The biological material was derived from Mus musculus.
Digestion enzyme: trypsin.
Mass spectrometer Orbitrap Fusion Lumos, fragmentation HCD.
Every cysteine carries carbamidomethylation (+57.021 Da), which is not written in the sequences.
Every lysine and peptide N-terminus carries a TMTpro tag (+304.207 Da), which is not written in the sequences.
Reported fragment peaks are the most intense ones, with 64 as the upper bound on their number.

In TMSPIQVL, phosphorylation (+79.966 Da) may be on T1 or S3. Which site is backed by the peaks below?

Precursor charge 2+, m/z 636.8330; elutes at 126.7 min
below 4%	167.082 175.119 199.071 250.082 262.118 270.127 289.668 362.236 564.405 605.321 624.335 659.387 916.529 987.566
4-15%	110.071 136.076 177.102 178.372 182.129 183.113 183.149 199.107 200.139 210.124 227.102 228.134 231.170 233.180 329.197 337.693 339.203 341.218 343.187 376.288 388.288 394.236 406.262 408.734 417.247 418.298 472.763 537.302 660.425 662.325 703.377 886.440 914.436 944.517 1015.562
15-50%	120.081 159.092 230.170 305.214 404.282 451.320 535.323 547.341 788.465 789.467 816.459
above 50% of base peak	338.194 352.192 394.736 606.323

The evidence from b1 at 406.262 and b2 at 537.302 fits S3 and not T1. site: S3 | peptide: TMS(+79.97)PIQVL.

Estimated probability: 0.99
Peak labels: y2 = 231.170, intact tag = 305.214, y3-18 = 341.218, b1 = 406.262, b2 = 537.302, b3-98 = 606.323, b4-98 = 703.377, b5-98 = 816.459, a5 = 886.440, b5 = 914.436, b6-98 = 944.517